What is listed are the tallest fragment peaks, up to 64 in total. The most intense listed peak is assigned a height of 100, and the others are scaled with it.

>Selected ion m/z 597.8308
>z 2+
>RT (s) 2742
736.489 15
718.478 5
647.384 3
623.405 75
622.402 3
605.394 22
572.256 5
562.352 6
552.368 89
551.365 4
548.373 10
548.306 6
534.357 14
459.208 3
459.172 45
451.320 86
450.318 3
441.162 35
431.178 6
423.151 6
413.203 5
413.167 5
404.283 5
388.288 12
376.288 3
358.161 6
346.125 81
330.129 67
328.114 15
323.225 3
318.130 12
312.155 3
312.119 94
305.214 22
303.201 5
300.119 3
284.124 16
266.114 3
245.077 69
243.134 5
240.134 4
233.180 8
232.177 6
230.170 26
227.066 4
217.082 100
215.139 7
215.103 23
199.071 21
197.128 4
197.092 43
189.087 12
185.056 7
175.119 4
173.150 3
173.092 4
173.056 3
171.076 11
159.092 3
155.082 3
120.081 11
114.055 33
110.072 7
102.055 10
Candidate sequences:
  [+42.0106]-ATDELATK[+304.2071] - 0.99
Formula: C45[13C]7H88N10[15N]2O19
Explained intensity: 83%
Bond coverage: 7 of 7
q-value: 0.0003
Stretches of unproven order: none
Peak labels:
- 102.06: Imm-E
- 114.06: b1
- 155.08: internal AT-H2O
- 173.09: internal AT
- 189.09: internal TD-CO
- 197.09: b2-H2O
- 199.07: internal TD-H2O
- 215.10: b2
- 215.14: internal EL-CO
- 217.08: internal TD
- 227.07: internal DE-H2O
- 243.13: internal EL
- 245.08: internal DE
- 305.21: intact tag
- 312.12: b3-H2O
- 328.11: internal TDE-H2O
- 330.13: b3
- 346.13: internal TDE
- 358.16: internal DEL
- 431.18: a4
- 441.16: b4-H2O
- 451.32: y1
- 459.17: b4
- 459.21: internal TDEL
- 534.36: y2-H2O
- 552.37: y2
- 572.26: b5
- 605.39: y3-H2O
- 623.41: y3
- 718.48: y4-H2O
- 736.49: y4

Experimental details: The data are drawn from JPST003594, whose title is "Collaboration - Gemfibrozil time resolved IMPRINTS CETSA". This one is from Homo sapiens. Sample conditions: strain: PC3; fraction: 18. Digestion was done with trypsin. Mass spectrometer: Q Exactive. Fragmentation method: HCD.